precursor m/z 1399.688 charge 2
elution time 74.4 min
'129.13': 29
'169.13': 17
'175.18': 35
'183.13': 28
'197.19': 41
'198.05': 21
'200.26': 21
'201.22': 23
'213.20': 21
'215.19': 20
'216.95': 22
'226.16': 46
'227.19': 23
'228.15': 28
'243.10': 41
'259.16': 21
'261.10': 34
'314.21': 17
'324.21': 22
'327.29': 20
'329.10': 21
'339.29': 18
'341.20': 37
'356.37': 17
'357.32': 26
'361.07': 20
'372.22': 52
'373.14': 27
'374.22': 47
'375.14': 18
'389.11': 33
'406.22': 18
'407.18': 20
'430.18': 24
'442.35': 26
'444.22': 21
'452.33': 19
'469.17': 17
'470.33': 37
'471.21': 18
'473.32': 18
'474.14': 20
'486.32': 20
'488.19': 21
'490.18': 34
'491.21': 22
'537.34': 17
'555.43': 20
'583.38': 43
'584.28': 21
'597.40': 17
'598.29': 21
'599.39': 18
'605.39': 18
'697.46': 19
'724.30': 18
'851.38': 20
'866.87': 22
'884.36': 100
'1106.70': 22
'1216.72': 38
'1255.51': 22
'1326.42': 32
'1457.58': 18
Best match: KVIEINPYLLGTMAGGAADC[Carbamidomethyl]SFWER (confidence 99%)
PTMs: carbamidomethylation on C20 | Molecular formula: C125H192N32O37S2 | Intensity explained: 33% | Cleavages seen: 12 of 24 | Protein match: Proteasome subunit beta type-5 (PSMB5, P28074) | Taxon: Homo sapiens
Peak annotations:
884.36 → y6
583.38 → b5
341.20 → b3
470.33 → b4
175.18 → y1
490.18 → y3
1326.42 → y12
228.15 → b2
442.35 → a4
1255.51 → y11
324.21 → b3-NH3
584.28 → b5 13C
200.26 → a2
555.43 → a5
697.46 → b6
452.33 → b4-H2O
724.30 → y5
1457.58 → y13

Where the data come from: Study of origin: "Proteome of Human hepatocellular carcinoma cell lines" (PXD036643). Derived from Homo sapiens. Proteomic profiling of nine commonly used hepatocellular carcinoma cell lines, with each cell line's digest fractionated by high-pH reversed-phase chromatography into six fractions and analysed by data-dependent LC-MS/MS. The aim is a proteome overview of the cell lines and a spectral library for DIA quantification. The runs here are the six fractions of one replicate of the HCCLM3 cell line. Experimental condition: run type: fraction series; strain: HCCLM3; material: cultured cells; health: hepatocellular carcinoma; medium: DMEM with 10% fetal bovine serum; extract: whole-cell lysate tryptic peptides, high-pH reversed-phase fractionated; fraction: 1. Protease used: trypsin. Spectra from Q Exactive HF, fragmentation method HCD. Fragment m/z values are accurate only to about 0.5.